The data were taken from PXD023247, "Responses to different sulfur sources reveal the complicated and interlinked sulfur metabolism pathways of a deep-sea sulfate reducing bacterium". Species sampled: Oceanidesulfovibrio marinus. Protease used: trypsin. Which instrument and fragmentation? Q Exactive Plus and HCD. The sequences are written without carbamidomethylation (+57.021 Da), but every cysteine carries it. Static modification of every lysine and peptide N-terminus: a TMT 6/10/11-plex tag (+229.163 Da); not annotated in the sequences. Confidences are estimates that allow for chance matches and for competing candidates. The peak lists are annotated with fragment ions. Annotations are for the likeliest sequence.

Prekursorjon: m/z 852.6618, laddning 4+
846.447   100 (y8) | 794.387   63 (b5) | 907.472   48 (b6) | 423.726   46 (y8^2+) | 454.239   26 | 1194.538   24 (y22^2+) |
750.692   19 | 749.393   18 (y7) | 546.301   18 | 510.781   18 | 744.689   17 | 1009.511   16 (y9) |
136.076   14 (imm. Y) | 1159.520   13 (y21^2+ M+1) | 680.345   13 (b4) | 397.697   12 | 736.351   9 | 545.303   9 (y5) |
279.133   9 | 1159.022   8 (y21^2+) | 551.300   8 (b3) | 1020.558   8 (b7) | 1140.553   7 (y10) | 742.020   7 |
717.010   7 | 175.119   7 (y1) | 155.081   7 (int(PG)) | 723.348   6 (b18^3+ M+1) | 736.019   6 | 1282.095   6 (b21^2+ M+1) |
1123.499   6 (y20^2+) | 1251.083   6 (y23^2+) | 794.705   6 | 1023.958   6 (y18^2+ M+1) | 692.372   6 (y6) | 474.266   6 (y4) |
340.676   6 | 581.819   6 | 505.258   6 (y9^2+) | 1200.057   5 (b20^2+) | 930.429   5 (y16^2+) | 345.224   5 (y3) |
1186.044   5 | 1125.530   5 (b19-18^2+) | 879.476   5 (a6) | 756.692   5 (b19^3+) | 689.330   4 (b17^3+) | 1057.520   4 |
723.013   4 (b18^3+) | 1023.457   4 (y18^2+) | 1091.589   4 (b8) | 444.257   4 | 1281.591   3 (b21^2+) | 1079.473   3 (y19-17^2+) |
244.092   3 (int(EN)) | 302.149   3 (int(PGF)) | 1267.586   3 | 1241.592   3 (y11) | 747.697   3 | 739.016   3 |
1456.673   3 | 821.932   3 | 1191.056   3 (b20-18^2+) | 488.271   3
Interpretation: GTYENLIAAAEGEHHENTTMYPGFAEVAR
Chance of being right: 99%
Modified residues: only the fixed ones | Elemental formula: C146[13C]4H224N39[15N]O49S | Calculated monoisotopic mass: 3406.6091 Da | Matched intensity: 73% | Bonds covered: 20 of 28 | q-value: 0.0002 | Protein match: Rubrerythrin (DQK91_18450, A0A6P1ZBI9) | Protein positions: 85-113 | Species: Oceanidesulfovibrio marinus | Observed mass: 3406.618 Da | Residues the ladder does not order: G1-Y3, A10-E11, G12-E13, H14-N17, V27-A28